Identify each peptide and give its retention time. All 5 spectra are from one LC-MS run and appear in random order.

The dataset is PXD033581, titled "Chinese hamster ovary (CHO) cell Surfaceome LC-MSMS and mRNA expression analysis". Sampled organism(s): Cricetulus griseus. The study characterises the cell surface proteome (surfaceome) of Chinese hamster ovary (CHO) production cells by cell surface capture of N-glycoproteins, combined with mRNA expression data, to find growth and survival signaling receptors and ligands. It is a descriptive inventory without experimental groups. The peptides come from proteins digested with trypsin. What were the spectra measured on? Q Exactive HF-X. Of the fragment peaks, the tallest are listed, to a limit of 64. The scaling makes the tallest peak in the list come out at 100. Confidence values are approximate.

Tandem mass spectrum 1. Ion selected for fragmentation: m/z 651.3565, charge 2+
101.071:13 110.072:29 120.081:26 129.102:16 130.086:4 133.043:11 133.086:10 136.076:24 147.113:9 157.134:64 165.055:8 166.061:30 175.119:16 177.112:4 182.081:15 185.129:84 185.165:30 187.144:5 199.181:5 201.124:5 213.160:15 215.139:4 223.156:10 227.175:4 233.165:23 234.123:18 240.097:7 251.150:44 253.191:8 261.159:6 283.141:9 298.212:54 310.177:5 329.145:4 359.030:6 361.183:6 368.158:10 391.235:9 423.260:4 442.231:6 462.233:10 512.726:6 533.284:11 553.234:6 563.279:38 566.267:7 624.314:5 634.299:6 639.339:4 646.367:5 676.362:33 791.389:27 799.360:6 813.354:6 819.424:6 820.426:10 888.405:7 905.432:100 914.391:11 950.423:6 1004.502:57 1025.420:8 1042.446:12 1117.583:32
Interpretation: AILVNN(+0.98)ITTGER (0.98)
Ions assigned:
101.071 13 ?
110.072 29 ?
120.081 26 ?
129.102 16 ?
130.086 4 ?
133.043 11 ?
133.086 10 ?
136.076 24 ?
147.113 9 ?
157.134 64 a2
165.055 8 ?
166.061 30 ?
175.119 16 y1
177.112 4 ?
182.081 15 ?
185.129 84 b2
185.165 30 int LV-CO
187.144 5 int IT-CO
199.181 5 int IL-CO
201.124 5 ?
213.160 15 int LV
215.139 4 int IT
223.156 10 ?
227.175 4 int IL
233.165 23 ?
234.123 18 ?
240.097 7 ?
251.150 44 ?
253.191 8 ?
261.159 6 ?
283.141 9 ?
298.212 54 b3
310.177 5 ?
329.145 4 int VNN(+0.98)
359.030 6 ?
361.183 6 y3
368.158 10 ?
391.235 9 ?
423.260 4 ?
442.231 6 int LVNN(+0.98)
462.233 10 y4
512.726 6 ?
533.284 11 ?
553.234 6 ?
563.279 38 y5
566.267 7 ?
624.314 5 ?
634.299 6 ?
639.339 4 ?
646.367 5 ?
676.362 33 y6
791.389 27 y7
799.360 6 ?
813.354 6 ?
819.424 6 ?
820.426 10 ?
888.405 7 y8-NH3
905.432 100 y8
914.391 11 ?
950.423 6 ?
1004.502 57 y9
1025.420 8 ?
1042.446 12 ?
1117.583 32 y10
Retention time: 50.6 min

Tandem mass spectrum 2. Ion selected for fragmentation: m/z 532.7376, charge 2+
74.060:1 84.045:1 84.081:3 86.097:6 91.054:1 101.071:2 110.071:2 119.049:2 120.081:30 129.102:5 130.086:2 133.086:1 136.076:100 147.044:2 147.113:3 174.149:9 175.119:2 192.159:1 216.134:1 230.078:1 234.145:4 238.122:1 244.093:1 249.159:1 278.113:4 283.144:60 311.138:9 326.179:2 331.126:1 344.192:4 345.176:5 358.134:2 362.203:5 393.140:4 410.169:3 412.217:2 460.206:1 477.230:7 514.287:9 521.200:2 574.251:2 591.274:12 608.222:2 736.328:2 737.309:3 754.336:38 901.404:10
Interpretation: YFYNN(+0.98)QSK (0.99)
Ions assigned:
74.060 1 ?
84.045 1 immonium Q-NH3
84.081 3 immonium K-NH3
86.097 6 ?
91.054 1 ?
101.071 2 immonium Q
110.071 2 ?
119.049 2 ?
120.081 30 immonium F
129.102 5 y1-H2O
130.086 2 y1-NH3
133.086 1 ?
136.076 100 immonium Y
147.044 2 ?
147.113 3 y1
174.149 9 ?
175.119 2 ?
192.159 1 ?
216.134 1 y2-H2O
230.078 1 int NN(+0.98)
234.145 4 y2
238.122 1 ?
244.093 1 int N(+0.98)Q
249.159 1 ?
278.113 4 int YN
283.144 60 a2
311.138 9 b2
326.179 2 ?
331.126 1 int N(+0.98)QS
344.192 4 y3-H2O
345.176 5 y3-NH3
358.134 2 int NN(+0.98)Q
362.203 5 y3
393.140 4 int YNN(+0.98)
410.169 3 ?
412.217 2 ?
460.206 1 y4-NH3
477.230 7 y4
514.287 9 ?
521.200 2 int YNN(+0.98)Q
574.251 2 y5-NH3
591.274 12 y5
608.222 2 ?
736.328 2 y6-H2O
737.309 3 y6-NH3
754.336 38 y6
901.404 10 y7
Retention time: 35.9 min

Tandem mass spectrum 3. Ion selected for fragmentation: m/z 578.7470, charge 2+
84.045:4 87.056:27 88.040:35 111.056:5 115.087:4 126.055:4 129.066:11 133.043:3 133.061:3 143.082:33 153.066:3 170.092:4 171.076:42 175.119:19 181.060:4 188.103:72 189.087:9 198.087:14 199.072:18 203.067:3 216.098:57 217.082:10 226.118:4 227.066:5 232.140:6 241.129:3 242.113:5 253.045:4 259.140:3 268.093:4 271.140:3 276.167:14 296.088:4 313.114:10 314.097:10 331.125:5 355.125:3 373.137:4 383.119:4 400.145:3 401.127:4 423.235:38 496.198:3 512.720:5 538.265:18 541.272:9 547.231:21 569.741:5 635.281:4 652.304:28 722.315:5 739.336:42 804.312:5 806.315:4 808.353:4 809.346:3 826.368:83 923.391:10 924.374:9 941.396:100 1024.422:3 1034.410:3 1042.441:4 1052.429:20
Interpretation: NTN(+0.98)SSNN(+0.98)FTR (0.99)
Ions assigned:
84.045 4 ?
87.056 27 a1
88.040 35 ?
111.056 5 ?
115.087 4 ?
126.055 4 ?
129.066 11 ?
133.043 3 ?
133.061 3 ?
143.082 33 ?
153.066 3 ?
170.092 4 ?
171.076 42 ?
175.119 19 y1
181.060 4 ?
188.103 72 a2
189.087 9 int TN(+0.98)-CO
198.087 14 b2-H2O
199.072 18 b2-NH3
203.067 3 int N(+0.98)S
216.098 57 b2
217.082 10 int TN(+0.98)
226.118 4 ?
227.066 5 ?
232.140 6 ?
241.129 3 ?
242.113 5 ?
253.045 4 ?
259.140 3 y2-NH3
268.093 4 ?
271.140 3 ?
276.167 14 y2
296.088 4 ?
313.114 10 b3-H2O
314.097 10 b3-NH3
331.125 5 b3
355.125 3 ?
373.137 4 ?
383.119 4 ?
400.145 3 b4-H2O
401.127 4 b4-NH3
423.235 38 y3
496.198 3 ?
512.720 5 y9-H2O²⁺
538.265 18 y4
541.272 9 ?
547.231 21 ?
569.741 5 prec-H2O²⁺
635.281 4 y5-NH3
652.304 28 y5
722.315 5 y6-NH3
739.336 42 y6
804.312 5 ?
806.315 4 ?
808.353 4 y7-H2O
809.346 3 y7-NH3
826.368 83 y7
923.391 10 y8-H2O
924.374 9 y8-NH3
941.396 100 y8
1024.422 3 ?
1034.410 3 ?
1042.441 4 y9
1052.429 20 ?
Retention time: 26.4 min

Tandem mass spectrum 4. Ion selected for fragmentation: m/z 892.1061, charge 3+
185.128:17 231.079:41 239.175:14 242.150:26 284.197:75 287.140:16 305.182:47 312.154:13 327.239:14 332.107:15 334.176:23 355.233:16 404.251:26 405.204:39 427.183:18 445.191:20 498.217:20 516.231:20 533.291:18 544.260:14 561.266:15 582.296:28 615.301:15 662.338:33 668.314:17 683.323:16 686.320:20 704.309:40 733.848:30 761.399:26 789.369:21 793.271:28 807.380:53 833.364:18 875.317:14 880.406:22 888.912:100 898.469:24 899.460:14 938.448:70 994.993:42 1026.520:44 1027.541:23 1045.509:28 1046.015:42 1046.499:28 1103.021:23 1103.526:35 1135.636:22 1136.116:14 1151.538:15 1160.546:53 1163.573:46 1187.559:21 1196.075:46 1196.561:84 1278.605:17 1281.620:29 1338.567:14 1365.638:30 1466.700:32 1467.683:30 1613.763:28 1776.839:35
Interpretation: LGLAN(+0.98)DTLVYFTSDHGAHVEEVSAK (0.95)
Ions assigned:
185.128 17 int LA
231.079 41 ?
239.175 14 ?
242.150 26 int GLA
284.197 75 b3
287.140 16 ?
305.182 47 y3
312.154 13 ?
327.239 14 a4
332.107 15 int N(+0.98)DT
334.176 23 ?
355.233 16 b4
404.251 26 y4
405.204 39 ?
427.183 18 ?
445.191 20 int N(+0.98)DTL
498.217 20 ?
516.231 20 ?
533.291 18 y5
544.260 14 ?
561.266 15 ?
582.296 28 y11²⁺
615.301 15 ?
662.338 33 y6
668.314 17 b7-H2O
683.323 16 y13²⁺
686.320 20 ?
704.309 40 ?
733.848 30 y14²⁺
761.399 26 y7
789.369 21 ?
793.271 28 ?
807.380 53 y15²⁺
833.364 18 ?
875.317 14 ?
880.406 22 b17-NH3²⁺
888.912 100 b17²⁺
898.469 24 y8
899.460 14 ?
938.448 70 y17²⁺
994.993 42 y18²⁺
1026.520 44 y10
1027.541 23 ?
1045.509 28 y19²⁺
1046.015 42 y19²⁺ M+1
1046.499 28 ?
1103.021 23 y20²⁺
1103.526 35 y20²⁺ M+1
1135.636 22 ?
1136.116 14 ?
1151.538 15 y21-H2O²⁺
1160.546 53 y21²⁺
1163.573 46 y11
1187.559 21 y22-NH3²⁺
1196.075 46 y22²⁺
1196.561 84 ?
1278.605 17 y12
1281.620 29 ?
1338.567 14 ?
1365.638 30 y13
1466.700 32 y14
1467.683 30 ?
1613.763 28 y15
1776.839 35 b17
Retention time: 74.1 min

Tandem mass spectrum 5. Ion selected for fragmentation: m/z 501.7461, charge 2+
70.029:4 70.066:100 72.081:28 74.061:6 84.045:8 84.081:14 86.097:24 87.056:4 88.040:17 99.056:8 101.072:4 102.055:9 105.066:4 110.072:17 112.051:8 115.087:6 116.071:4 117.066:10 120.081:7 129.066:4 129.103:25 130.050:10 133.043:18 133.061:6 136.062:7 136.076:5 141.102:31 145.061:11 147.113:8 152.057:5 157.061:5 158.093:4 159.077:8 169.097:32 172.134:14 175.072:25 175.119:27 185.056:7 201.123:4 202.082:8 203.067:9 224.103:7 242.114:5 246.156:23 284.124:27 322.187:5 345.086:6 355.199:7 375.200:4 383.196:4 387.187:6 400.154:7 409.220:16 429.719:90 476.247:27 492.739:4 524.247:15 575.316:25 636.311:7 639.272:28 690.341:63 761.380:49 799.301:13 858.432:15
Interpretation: GSPAN(+0.98)VTEAR (0.99)
Ions assigned:
70.029 4 ?
70.066 100 immonium P
72.081 28 immonium V
74.061 6 immonium T
84.045 8 immonium E-H2O
84.081 14 ?
86.097 24 ?
87.056 4 ?
88.040 17 ?
99.056 8 ?
101.072 4 ?
102.055 9 immonium E
105.066 4 ?
110.072 17 ?
112.051 8 ?
115.087 6 ?
116.071 4 ?
117.066 10 a2
120.081 7 ?
129.066 4 ?
129.103 25 ?
130.050 10 ?
133.043 18 ?
133.061 6 ?
136.062 7 ?
136.076 5 ?
141.102 31 int PA-CO
145.061 11 b2
147.113 8 ?
152.057 5 ?
157.061 5 ?
158.093 4 y1-NH3
159.077 8 ?
169.097 32 int PA
172.134 14 ?
175.072 25 ?
175.119 27 y1
185.056 7 ?
201.123 4 int VT
202.082 8 ?
203.067 9 ?
224.103 7 b3-H2O
242.114 5 b3
246.156 23 y2
284.124 27 int PAN(+0.98)
322.187 5 ?
345.086 6 ?
355.199 7 ?
375.200 4 y3
383.196 4 int PAN(+0.98)V
387.187 6 int AN(+0.98)VT
400.154 7 ?
409.220 16 ?
429.719 90 y8²⁺
476.247 27 y4
492.739 4 prec-H2O²⁺
524.247 15 ?
575.316 25 y5
636.311 7 ?
639.272 28 ?
690.341 63 y6
761.380 49 y7
799.301 13 ?
858.432 15 y8
Retention time: 27.7 min